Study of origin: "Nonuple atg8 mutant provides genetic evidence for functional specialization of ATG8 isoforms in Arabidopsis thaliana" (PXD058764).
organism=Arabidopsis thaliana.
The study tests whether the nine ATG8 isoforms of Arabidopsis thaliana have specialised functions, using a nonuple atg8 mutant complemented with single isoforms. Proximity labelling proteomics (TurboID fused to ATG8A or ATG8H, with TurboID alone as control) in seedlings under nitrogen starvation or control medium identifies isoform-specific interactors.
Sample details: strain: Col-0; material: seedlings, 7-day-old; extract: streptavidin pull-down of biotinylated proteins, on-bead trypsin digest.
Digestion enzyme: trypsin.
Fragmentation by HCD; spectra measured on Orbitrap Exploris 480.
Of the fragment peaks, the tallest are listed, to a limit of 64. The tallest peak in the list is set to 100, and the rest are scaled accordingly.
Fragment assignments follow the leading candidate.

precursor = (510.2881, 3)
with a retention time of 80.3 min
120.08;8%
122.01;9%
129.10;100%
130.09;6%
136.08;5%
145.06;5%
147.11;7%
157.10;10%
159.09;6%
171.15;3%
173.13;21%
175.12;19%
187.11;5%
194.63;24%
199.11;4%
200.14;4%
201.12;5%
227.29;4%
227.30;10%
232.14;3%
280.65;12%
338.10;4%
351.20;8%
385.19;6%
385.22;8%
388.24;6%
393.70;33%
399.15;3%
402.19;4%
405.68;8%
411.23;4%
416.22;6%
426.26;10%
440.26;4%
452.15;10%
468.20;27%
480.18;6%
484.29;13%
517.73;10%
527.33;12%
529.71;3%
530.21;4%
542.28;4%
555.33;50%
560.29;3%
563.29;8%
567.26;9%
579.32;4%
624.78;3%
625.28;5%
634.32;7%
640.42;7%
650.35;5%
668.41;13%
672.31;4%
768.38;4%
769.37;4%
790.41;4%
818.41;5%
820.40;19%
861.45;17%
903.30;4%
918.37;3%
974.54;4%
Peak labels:
immonium F: 120.08
y1-H2O+: 129.10
y1-NH3+: 130.09
y1+: 147.11
y3+: 351.20
b3+: 385.22
b9++: 440.26
b4+: 484.29
a5+: 527.33
b5+: 555.33
y5+: 579.32
a6+: 640.42
y6+: 650.35
b6+: 668.41
y8+: 790.41
y9+: 861.45
y10+: 974.54
Possible peptides:
* REVVAIAS(-h2o)AALDGFK	fairly high
Chemical formula: C69H113N19O20
Precursor error: +1.0 ppm
Share of listed intensity explained: 42%
Cleavages seen: 9 of 14
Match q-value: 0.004
Observed mass: 1527.842 Da
Order taken from the database: R1-V3, S8-A9, L11-D12, G13-F14